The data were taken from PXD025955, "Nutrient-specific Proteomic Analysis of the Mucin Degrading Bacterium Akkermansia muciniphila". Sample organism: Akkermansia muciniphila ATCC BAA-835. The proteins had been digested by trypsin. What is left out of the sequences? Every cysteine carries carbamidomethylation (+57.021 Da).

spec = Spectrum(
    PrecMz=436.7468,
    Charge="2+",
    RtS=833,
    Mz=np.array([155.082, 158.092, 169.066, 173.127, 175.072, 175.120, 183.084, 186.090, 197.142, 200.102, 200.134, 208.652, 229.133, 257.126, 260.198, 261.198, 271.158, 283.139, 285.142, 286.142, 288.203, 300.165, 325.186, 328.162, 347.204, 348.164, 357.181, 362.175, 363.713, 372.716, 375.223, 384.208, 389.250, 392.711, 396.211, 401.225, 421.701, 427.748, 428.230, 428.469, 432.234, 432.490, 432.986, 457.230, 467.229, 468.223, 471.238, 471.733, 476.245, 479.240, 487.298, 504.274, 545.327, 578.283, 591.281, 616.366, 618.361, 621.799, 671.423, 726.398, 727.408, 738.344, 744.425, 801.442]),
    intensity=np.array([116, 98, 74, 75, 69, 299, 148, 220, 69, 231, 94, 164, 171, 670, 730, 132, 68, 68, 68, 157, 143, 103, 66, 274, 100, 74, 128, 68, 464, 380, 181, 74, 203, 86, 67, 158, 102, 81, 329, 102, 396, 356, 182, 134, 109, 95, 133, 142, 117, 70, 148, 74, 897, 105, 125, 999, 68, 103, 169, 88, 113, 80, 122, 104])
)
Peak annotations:
internal QA: 200.102
a3: 229.133
b3: 257.126
y2: 260.198
internal GLD: 286.142
a4: 300.165
b4: 328.162
y7-H2O 2+: 363.713
y7 2+: 372.716
y3: 375.223
y8-NH3 2+: 392.711
y8 2+: 401.225
p-H2O 2+: 427.748
p-NH3 2+: 428.230
y5: 545.327
y6: 616.366
y7-NH3: 727.408
y7: 744.425
y8: 801.442
Putative peptide: AGQAGLDLK [99%]
Monoisotopic mass: 871.4763 Da | Share of listed intensity explained: 53% | Cleavages seen: 6 of 8 | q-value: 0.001 | Organism: Akkermansia muciniphila | Precursor neutral mass: 871.479 Da | Order taken from the database: G5-L6, L8-K9